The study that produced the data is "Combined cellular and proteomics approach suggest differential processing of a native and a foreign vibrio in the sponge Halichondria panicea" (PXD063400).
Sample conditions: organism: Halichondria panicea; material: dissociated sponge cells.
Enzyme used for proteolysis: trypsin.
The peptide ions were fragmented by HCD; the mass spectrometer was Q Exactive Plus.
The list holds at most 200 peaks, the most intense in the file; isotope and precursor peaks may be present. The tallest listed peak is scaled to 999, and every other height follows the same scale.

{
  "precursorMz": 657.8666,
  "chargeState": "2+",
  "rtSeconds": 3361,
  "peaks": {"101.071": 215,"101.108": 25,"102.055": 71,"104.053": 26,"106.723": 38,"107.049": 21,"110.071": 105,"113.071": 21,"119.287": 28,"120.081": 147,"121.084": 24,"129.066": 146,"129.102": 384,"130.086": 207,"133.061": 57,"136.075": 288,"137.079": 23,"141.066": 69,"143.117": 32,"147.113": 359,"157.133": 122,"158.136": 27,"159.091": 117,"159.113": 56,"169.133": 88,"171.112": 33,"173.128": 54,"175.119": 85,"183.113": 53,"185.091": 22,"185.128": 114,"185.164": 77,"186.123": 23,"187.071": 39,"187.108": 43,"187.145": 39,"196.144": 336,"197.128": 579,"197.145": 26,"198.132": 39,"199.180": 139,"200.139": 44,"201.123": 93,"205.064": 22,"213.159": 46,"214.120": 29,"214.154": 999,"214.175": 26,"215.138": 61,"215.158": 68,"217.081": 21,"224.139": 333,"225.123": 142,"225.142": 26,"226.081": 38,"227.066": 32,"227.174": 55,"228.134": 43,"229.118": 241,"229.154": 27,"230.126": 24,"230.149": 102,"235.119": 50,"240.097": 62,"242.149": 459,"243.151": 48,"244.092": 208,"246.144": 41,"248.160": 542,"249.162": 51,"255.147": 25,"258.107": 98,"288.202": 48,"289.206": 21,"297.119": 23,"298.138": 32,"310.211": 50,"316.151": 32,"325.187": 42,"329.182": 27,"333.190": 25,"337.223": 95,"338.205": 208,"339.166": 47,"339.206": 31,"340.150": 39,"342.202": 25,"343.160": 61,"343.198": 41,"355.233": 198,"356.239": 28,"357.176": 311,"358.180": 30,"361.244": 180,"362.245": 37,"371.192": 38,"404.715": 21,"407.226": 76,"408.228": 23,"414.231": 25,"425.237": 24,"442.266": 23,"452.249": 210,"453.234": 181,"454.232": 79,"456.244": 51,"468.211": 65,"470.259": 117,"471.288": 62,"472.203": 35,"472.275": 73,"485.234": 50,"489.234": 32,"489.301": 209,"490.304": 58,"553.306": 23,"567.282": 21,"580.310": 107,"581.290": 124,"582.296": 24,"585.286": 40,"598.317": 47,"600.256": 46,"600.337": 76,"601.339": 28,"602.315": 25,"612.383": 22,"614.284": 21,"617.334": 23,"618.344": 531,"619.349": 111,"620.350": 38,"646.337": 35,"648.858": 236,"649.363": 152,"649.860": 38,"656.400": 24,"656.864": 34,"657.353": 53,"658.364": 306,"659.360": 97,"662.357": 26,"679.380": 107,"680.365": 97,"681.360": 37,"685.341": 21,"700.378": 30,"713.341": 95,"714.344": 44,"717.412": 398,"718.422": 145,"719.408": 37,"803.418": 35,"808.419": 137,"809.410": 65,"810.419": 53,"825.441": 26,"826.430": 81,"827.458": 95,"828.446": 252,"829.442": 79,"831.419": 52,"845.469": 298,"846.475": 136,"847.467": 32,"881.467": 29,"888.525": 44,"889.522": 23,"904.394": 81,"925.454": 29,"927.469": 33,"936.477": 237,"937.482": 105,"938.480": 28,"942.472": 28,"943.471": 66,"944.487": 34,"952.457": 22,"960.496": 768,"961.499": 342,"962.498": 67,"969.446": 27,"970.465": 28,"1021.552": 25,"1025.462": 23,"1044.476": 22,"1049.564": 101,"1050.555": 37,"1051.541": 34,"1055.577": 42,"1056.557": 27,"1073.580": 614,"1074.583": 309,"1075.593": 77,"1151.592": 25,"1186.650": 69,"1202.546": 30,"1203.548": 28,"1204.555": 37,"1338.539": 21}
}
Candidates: none found
Observed mass: 1313.719 Da